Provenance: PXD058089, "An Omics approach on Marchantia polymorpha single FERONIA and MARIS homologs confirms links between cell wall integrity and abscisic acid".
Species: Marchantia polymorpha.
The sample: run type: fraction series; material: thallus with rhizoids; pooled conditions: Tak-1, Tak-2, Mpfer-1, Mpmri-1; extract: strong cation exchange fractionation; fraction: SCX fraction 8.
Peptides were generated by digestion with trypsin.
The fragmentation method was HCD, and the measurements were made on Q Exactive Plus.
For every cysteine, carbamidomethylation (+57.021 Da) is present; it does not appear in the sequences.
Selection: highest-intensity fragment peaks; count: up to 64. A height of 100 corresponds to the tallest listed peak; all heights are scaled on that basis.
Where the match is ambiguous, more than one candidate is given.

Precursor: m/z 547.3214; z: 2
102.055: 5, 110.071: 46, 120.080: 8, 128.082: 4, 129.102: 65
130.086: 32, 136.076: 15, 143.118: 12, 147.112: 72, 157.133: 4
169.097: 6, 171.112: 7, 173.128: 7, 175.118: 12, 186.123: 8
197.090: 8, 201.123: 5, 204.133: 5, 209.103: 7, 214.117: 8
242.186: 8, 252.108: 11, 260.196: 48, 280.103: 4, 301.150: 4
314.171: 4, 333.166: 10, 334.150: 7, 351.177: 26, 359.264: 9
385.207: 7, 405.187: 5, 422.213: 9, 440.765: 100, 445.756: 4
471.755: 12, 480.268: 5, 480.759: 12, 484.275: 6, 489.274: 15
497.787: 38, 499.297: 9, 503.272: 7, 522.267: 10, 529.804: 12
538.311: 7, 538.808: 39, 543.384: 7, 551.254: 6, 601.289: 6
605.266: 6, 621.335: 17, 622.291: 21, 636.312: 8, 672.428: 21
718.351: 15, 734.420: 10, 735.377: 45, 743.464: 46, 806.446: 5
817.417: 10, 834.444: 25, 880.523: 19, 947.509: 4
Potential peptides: {"VNHAEALVLK": "99%"}
Modifications: none | Formula: C49H84N14O14 | Share of listed intensity explained: 79% | Backbone bonds with an ion: 9 of 9 | Protein: TOG domain-containing protein (AXG93_1440s1130, A0A176W1X6) | Protein positions: 52-61 | Taxon: Marchantia polymorpha | Observed mass: 1092.628 Da
Peak annotations:
102.055	imm. E
110.071	imm. H
129.102	y1-H2O
130.086	y1-NH3
147.112	y1
186.123	a2
197.090	b2-NH3
209.103	internal HA
214.117	b2
242.186	y2-H2O
252.108	internal NH
260.196	y2
314.171	internal EAL
333.166	b3-H2O
334.150	b3-NH3
351.177	b3
359.264	y3
385.207	internal AEAL
405.187	b4-NH3
422.213	b4
440.765	y8(2+)
489.274	y9-NH3(2+)
497.787	y9(2+)
538.311	p-H2O(2+)
538.808	p-NH3(2+)
543.384	y5
551.254	b5
605.266	b6-NH3
622.291	b6
672.428	y6
718.351	b7-NH3
735.377	b7
743.464	y7
806.446	a8
817.417	b8-NH3
834.444	b8
880.523	y8